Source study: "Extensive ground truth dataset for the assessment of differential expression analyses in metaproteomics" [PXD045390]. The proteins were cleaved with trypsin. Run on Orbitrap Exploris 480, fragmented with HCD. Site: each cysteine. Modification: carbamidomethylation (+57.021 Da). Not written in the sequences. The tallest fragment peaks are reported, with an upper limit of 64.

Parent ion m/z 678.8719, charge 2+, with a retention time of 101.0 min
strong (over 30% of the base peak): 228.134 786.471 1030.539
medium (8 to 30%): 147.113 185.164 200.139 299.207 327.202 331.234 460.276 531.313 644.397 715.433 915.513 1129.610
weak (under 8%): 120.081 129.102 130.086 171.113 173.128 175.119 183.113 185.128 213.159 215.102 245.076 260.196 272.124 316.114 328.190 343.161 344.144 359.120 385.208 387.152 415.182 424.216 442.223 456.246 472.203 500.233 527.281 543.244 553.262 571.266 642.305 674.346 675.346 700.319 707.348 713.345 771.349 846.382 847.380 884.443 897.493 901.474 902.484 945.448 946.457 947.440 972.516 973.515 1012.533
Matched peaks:
147.11	y1 +K
260.20	y2 +I
331.23	y3 +A
460.28	y4 +E
531.31	y5 +A
644.40	y6 +L
715.43	y7 +A
786.47	y8 +A
915.51	y9 +E
1030.54	y10 +D
1129.61	y11 +V
228.13	b3 +GGL
327.20	b4 +V
571.27	b6 +DE
642.31	b7 +A
713.35	b8 +A
129.10	y1-H2O
130.09	y1-NH3
1012.53	y10-H2O
424.22	b5-H2O
553.26	b6-H2O
200.14	a3
299.21	a4
171.11	int GL
185.13	int AL
185.16	int LV-CO
213.16	int LV
215.10	int VD
245.08	int DE
272.12	int EAA
316.11	int DEA
344.14	int VDE
385.21	int GLVD
387.15	int DEAA
415.18	int VDEA
ID: GGLVDEAALAEAIK, 99%
Modifications: none | Chemical formula: C59H101N15O21 | Theoretical neutral mass: 1355.7296 Da | Backbone bonds with an ion: 11 of 13 | Order taken from the database: G1-L3
Apparently also in the isolation window: TVSKDDEAVLANLEQELR (3+, m/z 677.35): y1 175.12, y5 674.35, b8 846.38, y7 901.47, b9 945.45